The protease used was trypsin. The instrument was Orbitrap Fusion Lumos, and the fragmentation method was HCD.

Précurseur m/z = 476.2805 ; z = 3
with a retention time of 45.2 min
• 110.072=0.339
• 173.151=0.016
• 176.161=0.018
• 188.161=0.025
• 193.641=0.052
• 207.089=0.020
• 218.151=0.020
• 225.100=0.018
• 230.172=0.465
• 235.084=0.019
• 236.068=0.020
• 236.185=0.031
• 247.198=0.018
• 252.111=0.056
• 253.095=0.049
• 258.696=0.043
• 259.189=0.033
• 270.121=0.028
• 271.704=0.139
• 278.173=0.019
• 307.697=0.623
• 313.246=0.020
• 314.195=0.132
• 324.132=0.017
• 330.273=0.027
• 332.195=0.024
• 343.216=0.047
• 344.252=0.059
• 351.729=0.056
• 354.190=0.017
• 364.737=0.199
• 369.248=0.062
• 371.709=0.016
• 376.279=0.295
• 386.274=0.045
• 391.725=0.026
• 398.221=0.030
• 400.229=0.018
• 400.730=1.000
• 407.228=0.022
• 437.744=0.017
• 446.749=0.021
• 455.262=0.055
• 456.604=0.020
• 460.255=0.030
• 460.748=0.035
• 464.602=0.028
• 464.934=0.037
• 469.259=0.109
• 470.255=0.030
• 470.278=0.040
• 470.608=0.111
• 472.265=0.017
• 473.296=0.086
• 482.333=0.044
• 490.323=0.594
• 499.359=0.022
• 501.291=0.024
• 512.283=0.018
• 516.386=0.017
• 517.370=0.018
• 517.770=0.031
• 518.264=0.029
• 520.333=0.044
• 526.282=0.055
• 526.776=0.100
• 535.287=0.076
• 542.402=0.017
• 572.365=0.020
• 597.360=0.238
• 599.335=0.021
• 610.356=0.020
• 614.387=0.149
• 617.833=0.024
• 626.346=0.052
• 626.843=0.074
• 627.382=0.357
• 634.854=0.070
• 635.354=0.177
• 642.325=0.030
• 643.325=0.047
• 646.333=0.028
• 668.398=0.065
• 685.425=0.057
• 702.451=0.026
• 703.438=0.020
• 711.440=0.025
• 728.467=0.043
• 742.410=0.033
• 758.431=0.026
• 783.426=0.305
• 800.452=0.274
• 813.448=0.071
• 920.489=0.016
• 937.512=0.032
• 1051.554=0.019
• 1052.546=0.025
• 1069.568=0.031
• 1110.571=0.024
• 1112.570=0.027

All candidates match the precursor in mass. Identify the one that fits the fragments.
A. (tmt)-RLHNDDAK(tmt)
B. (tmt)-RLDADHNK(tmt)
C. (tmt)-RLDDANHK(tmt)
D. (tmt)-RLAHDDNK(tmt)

B
Ion matches (b and y): 6 for A, 21 for B, 14 for C and 9 for D.

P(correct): 0.99
Interpreted peaks: immonium H 110.07; b1++ 193.64; internal DH-CO 225.10; cleaved tag 230.17; internal HN 252.11; internal DH 253.10; b3++ 307.70; y3++ 314.20; internal ADH 324.13; b4++ 343.22; y4++ 371.71; y1 376.28; b1 386.27; b5-H2O++ 391.73; y5-H2O++ 398.22; b5++ 400.73; y5++ 407.23; b6-H2O++ 460.26; b6-NH3++ 460.75; b6++ 469.26; precursor-H2O+++ 470.28; precursor-NH3+++ 470.61; y2-NH3 473.30; b2-NH3 482.33; y2 490.32; b2 499.36; y7-H2O++ 512.28; b7-NH3++ 517.77; b7++ 526.28; b3-NH3 597.36; y3-NH3 610.36; b3 614.39; y3 627.38; b4-NH3 668.40; b4 685.43; y4 742.41; b5-NH3 783.43; b5 800.45; y5 813.45; b6-NH3 920.49; b6 937.51; b7 1051.55